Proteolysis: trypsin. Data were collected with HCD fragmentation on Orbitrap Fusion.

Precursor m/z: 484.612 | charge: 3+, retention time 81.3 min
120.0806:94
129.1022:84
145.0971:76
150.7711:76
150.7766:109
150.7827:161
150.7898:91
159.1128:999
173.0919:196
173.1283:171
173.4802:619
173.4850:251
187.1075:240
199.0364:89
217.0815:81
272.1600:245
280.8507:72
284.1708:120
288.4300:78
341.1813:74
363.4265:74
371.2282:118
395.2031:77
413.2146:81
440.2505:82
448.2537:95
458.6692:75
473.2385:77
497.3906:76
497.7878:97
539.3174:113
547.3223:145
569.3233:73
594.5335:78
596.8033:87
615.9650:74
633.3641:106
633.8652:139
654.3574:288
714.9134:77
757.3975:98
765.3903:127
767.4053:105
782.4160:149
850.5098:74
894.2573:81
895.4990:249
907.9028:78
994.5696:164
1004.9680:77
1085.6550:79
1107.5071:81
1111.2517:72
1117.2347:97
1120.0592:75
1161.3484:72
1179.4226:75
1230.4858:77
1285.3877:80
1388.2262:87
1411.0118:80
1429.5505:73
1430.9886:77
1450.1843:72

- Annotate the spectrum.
  * 129.1022 = y1-H2O+
* 159.1128 = a2+
* 187.1075 = b2+
* 272.1600 = internal VTA
* 284.1708 = y2+
* 341.1813 = b4-H2O+
* 371.2282 = internal VTAV
* 395.2031 = y3-H2O+
* 413.2146 = y3+
* 440.2505 = b5-H2O+
* 448.2537 = y8++
* 497.7878 = y9++
* 539.3174 = b6-H2O+
* 547.3223 = y10++
* 633.3641 = y12++
* 633.8652 = y12++ M+1
* 654.3574 = y6+
* 765.3903 = y7-NH3+
* 782.4160 = y7+
* 895.4990 = y8+
* 994.5696 = y9+

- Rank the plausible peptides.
  1. SVTAVVIQGLAEHK (confidence 99%)